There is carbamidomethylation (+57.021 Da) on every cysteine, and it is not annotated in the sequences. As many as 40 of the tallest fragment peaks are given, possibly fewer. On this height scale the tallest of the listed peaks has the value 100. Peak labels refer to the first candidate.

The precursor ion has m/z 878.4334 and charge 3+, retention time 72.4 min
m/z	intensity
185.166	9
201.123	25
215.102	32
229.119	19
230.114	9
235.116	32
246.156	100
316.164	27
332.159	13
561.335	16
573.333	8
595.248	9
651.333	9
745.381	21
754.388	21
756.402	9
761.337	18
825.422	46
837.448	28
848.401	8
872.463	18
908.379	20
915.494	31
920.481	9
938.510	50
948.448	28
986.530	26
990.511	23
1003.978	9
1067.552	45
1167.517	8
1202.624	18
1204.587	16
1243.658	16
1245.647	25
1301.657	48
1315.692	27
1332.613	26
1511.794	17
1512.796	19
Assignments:
235.12 internal-PH
246.16 y2
316.16 b3-18
651.33 y11(2+)
754.39 y6
825.42 y7
848.40 b15(2+)
920.48 y8-18
938.51 y8
948.45 y17(2+)
1003.98 y18-17(2+)
1067.55 y9
1204.59 y10
1301.66 y11
1332.61 b12
Peptide: FSVYLQHGAEAEPHEIAFVFDAR [0.90]
Molecular formula: C122H173N31O35
Intensity explained: 51%
Taxon: Dreissena polymorpha
Precursor neutral mass: 2632.278 Da

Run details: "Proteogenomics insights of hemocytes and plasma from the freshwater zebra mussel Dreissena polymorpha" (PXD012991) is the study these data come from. The biological source of the sample is Dreissena polymorpha. Peptides were generated by digestion with trypsin. MS/MS acquired on Q Exactive.